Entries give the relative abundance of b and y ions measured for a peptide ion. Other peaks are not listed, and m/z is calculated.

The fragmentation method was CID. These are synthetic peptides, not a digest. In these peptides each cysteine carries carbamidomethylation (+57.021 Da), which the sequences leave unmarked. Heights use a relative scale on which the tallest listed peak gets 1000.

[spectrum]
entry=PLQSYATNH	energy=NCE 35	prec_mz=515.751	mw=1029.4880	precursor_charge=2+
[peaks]
156.077 ... 290 (y1), 211.144 ... 430 (b2), 270.120 ... 90 (y2), 303.138 ... 10 (y5 2+), 339.203 ... 730 (b3)
371.167 ... 220 (y3), 410.683 ... 320 (y7 2+), 426.235 ... 180 (b4), 442.204 ... 570 (y4), 467.225 ... 260 (y8 2+)
589.298 ... 180 (b5), 605.268 ... 350 (y5), 660.335 ... 130 (b6), 692.300 ... 910 (y6), 761.383 ... 90 (b7)
820.358 ... 1000 (y7), 875.426 ... 350 (b8), 933.442 ... 140 (y8)

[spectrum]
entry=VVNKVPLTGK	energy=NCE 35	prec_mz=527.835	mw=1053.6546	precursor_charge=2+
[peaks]
199.144 ... 110 (b2), 204.134 ... 50 (y2), 305.182 ... 90 (y3), 307.697 ... 20 (y6 2+), 313.187 ... 110 (b3)
371.745 ... 30 (y7 2+), 418.266 ... 30 (y4), 428.766 ... 1000 (y8 2+), 441.282 ... 180 (b4), 454.782 ... 10 (b9 2+)
478.300 ... 380 (y9 2+), 515.319 ... 910 (y5), 540.350 ... 320 (b5), 614.387 ... 700 (y6), 637.403 ... 10 (b6)
742.482 ... 210 (y7), 750.487 ... 60 (b7), 851.535 ... 50 (b8), 856.525 ... 570 (y8), 908.556 ... 30 (b9)
955.594 ... 10 (y9)

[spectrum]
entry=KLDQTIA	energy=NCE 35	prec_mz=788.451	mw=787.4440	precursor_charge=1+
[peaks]
357.213 ... 120 (b3), 432.245 ... 50 (y4), 485.272 ... 90 (b4), 586.320 ... 140 (b5), 660.356 ... 30 (y6)
699.404 ... 1000 (b6)

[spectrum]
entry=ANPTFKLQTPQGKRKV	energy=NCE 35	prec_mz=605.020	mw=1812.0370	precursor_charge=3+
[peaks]
406.759 ... 66 (y7 2+), 457.283 ... 33 (y8 2+), 521.312 ... 16 (y9 2+), 531.256 ... 16 (b5), 577.854 ... 82 (y10 2+)
587.399 ... 49 (y5), 641.901 ... 82 (y11 2+), 715.457 ... 148 (y6), 765.959 ... 49 (y13 2+), 772.435 ... 16 (b7)
812.510 ... 33 (y7), 814.486 ... 1000 (y14 2+)

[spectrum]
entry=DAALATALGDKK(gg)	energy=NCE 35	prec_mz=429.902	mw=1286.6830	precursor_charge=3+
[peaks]
187.071 ... 260 (b2), 195.129 ... 50 (y2 2+), 252.642 ... 20 (y3 2+), 258.108 ... 170 (b3), 261.156 ... 50 (y1)
281.153 ... 40 (y4 2+), 337.695 ... 90 (y5 2+), 371.193 ... 140 (b4), 373.214 ... 110 (y6 2+), 389.251 ... 170 (y2)
423.738 ... 240 (y7 2+), 442.230 ... 40 (b5), 459.256 ... 560 (y8 2+), 504.278 ... 270 (y3), 514.275 ... 50 (b11 2+)
515.798 ... 690 (y9 2+), 543.277 ... 120 (b6), 551.317 ... 1000 (y10 2+), 561.299 ... 610 (y4), 586.835 ... 120 (y11 2+)
614.314 ... 90 (b7), 674.383 ... 80 (y5), 727.398 ... 50 (b8), 745.420 ... 70 (y6), 846.468 ... 10 (y7)
899.447 ... 10 (b10)

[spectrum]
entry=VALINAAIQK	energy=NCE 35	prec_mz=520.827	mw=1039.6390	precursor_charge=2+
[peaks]
171.113 ... 260 (b2), 275.171 ... 123 (y2), 284.197 ... 27 (b3), 388.255 ... 151 (y3), 397.281 ... 14 (b4)
435.774 ... 507 (y8 2+), 459.293 ... 192 (y4), 511.324 ... 315 (b5), 582.361 ... 123 (b6), 644.373 ... 14 (y6)
653.398 ... 123 (b7), 766.482 ... 178 (b8), 870.541 ... 1000 (y8), 894.541 ... 343 (b9)

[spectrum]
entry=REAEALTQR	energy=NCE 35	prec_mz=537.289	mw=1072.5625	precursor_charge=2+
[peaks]
175.119 ... 391 (y1), 286.151 ... 435 (b2), 359.198 ... 87 (y6 2+), 386.203 ... 174 (b7 2+), 404.225 ... 130 (y3)
450.233 ... 261 (b8 2+), 459.238 ... 609 (y8 2+), 486.231 ... 783 (b4), 517.309 ... 87 (y4), 557.268 ... 435 (b5)
588.346 ... 957 (y5), 670.352 ... 696 (b6), 717.389 ... 87 (y6), 771.400 ... 522 (b7), 788.426 ... 1000 (y7)
899.458 ... 478 (b8), 917.469 ... 565 (y8)

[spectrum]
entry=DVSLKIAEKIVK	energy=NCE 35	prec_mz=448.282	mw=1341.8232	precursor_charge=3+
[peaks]
215.103 ... 50 (b2), 464.813 ... 30 (y8 2+), 487.360 ... 10 (y4), 521.355 ... 30 (y9 2+), 564.871 ... 1000 (y10 2+)
687.440 ... 20 (y6), 800.524 ... 20 (y7)

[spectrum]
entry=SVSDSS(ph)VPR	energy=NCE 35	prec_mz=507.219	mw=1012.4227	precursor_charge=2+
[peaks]
175.119 ... 30 (y1), 187.108 ... 250 (b2), 272.172 ... 290 (y2), 274.140 ... 50 (b3), 371.240 ... 50 (y3)
389.167 ... 50 (b4), 414.168 ... 310 (y7 2+), 463.703 ... 30 (y8 2+), 476.199 ... 30 (b5), 538.238 ... 40 (y4)
625.271 ... 70 (y5), 643.197 ... 10 (b6), 740.297 ... 80 (y6), 742.266 ... 30 (b7), 827.329 ... 1000 (y7)
839.318 ... 10 (b8)